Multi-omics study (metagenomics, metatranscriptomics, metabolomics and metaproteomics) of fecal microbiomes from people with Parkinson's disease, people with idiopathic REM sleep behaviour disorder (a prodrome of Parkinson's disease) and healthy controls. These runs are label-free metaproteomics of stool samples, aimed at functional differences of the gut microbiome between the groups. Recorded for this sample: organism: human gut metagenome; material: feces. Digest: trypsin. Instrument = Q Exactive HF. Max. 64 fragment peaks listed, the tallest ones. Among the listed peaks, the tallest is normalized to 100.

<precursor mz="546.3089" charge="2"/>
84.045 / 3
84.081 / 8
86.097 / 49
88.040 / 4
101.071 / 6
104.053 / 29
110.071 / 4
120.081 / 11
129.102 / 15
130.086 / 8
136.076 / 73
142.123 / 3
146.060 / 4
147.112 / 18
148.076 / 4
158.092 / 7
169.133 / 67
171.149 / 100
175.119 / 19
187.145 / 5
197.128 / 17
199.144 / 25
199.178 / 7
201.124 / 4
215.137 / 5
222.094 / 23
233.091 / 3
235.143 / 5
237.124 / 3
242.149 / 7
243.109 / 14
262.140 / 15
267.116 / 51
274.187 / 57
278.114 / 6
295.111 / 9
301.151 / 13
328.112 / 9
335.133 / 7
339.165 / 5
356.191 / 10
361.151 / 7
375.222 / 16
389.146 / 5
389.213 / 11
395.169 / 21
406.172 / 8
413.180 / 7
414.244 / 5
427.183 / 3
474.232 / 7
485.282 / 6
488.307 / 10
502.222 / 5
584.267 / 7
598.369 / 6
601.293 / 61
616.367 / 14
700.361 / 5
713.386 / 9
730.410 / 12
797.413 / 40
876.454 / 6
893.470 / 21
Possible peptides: {"VVYNGALLDK": "99%"}
Modified residues: none
Intensity explained: 44%
Cleavages seen: 7 of 9
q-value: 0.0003
Assigned peaks:
84.045 / 3 [n/a]
84.081 / 8 [Imm-K-NH3]
86.097 / 49 [Imm-L/I]
88.040 / 4 [Imm-D]
101.071 / 6 [n/a]
104.053 / 29 [n/a]
110.071 / 4 [n/a]
120.081 / 11 [n/a]
129.102 / 15 [y1-H2O]
130.086 / 8 [y1-NH3]
136.076 / 73 [Imm-Y]
142.123 / 3 [n/a]
146.060 / 4 [n/a]
147.112 / 18 [y1]
148.076 / 4 [n/a]
158.092 / 7 [n/a]
169.133 / 67 [n/a]
171.149 / 100 [a2]
175.119 / 19 [n/a]
187.145 / 5 [n/a]
197.128 / 17 [n/a]
199.144 / 25 [b2]
199.178 / 7 [n/a]
201.124 / 4 [n/a]
215.137 / 5 [n/a]
222.094 / 23 [n/a]
233.091 / 3 [n/a]
235.143 / 5 [n/a]
237.124 / 3 [n/a]
242.149 / 7 [GAL internal]
243.109 / 14 [NGA internal]
262.140 / 15 [y2]
267.116 / 51 [n/a]
274.187 / 57 [n/a]
278.114 / 6 [n/a]
295.111 / 9 [n/a]
301.151 / 13 [n/a]
328.112 / 9 [n/a]
335.133 / 7 [YNG internal]
339.165 / 5 [n/a]
356.191 / 10 [NGAL internal]
361.151 / 7 [n/a]
375.222 / 16 [y3]
389.146 / 5 [n/a]
389.213 / 11 [n/a]
395.169 / 21 [n/a]
406.172 / 8 [YNGA internal]
413.180 / 7 [n/a]
414.244 / 5 [n/a]
427.183 / 3 [n/a]
474.232 / 7 [n/a]
485.282 / 6 [n/a]
488.307 / 10 [y4]
502.222 / 5 [n/a]
584.267 / 7 [n/a]
598.369 / 6 [n/a]
601.293 / 61 [n/a]
616.367 / 14 [y6]
700.361 / 5 [b7-NH3]
713.386 / 9 [y7-NH3]
730.410 / 12 [y7]
797.413 / 40 [n/a]
876.454 / 6 [y8-NH3]
893.470 / 21 [y8]